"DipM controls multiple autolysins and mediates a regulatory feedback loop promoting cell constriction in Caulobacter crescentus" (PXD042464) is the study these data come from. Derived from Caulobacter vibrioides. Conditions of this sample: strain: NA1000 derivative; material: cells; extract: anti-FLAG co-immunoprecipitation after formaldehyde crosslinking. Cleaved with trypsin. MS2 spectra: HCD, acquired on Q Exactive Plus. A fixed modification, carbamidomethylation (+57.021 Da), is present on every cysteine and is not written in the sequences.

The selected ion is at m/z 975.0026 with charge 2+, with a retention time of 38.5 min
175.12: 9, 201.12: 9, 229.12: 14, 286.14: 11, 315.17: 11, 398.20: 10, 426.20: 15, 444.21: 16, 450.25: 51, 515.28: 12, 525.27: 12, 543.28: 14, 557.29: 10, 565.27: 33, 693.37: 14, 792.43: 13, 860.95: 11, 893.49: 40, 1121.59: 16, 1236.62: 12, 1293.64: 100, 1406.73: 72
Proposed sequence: VEGTGVLGDEVTVKDGFAR
How sure: 0.99
Close rivals: -
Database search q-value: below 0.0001; From protein: Large ribosomal subunit protein bL9 (rplI, B8GVN4); Organism: Caulobacter vibrioides
Marked peaks:
- 1293.64: y12
- 1406.73: y13
- 450.25: y4
- 893.49: y8
- 565.27: y5
- 1121.59: y10
- 444.21: b5
- 426.20: b5-H2O
- 543.28: b6
- 229.12: b2
- 693.37: y6
- 792.43: y7
- 1236.62: y11
- 515.28: a6
- 525.27: b6-H2O
- 860.95: y17 2+
- 315.17: internal GTGV
- 286.14: b3
- 201.12: a2
- 175.12: y1